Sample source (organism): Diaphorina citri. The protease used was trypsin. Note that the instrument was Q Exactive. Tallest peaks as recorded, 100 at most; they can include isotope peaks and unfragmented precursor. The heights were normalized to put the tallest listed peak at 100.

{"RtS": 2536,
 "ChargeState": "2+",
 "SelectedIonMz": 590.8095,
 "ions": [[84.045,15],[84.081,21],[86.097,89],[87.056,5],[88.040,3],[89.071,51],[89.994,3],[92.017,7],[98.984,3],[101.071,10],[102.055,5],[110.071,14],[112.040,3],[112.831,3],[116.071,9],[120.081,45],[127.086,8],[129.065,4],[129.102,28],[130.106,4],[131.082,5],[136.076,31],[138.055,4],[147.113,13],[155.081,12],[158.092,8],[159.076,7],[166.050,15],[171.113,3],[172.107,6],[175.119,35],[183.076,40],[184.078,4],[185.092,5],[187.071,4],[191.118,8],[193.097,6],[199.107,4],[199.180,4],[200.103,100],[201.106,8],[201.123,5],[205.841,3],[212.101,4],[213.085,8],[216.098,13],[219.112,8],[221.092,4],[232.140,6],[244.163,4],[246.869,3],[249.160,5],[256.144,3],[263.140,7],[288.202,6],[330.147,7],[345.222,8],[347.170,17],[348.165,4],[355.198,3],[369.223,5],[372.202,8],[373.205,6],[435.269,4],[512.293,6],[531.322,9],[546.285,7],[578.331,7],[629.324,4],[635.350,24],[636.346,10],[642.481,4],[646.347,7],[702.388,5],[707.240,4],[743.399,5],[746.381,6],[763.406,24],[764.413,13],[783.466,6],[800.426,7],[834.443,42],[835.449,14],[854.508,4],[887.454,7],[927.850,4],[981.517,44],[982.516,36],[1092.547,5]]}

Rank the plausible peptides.
AQFAQGE[+14.0157]FLR
Confidence: high, 90%
Also possible: none

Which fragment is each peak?
  84.05 immonium Q-NH3
  86.10 immonium L/I
  101.07 immonium Q
  120.08 immonium F
  158.09 y1-NH3
  172.11 a2
  175.12 y1
  183.08 b2-NH3
  184.08 b2-NH3 isotope
  191.12 FA-CO internal
  200.10 b2
  201.11 b2 isotope
  219.11 FA internal
  288.20 y2
  330.15 b3-NH3
  347.17 b3
  435.27 y3
  546.29 y9-H2O 2+
  578.33 y4
  635.35 y5
  746.38 y6-NH3
  763.41 y6
  764.41 y6 isotope
  834.44 y7
  835.45 y7 isotope
  981.52 y8
  982.52 y8 isotope
  1092.55 y9-NH3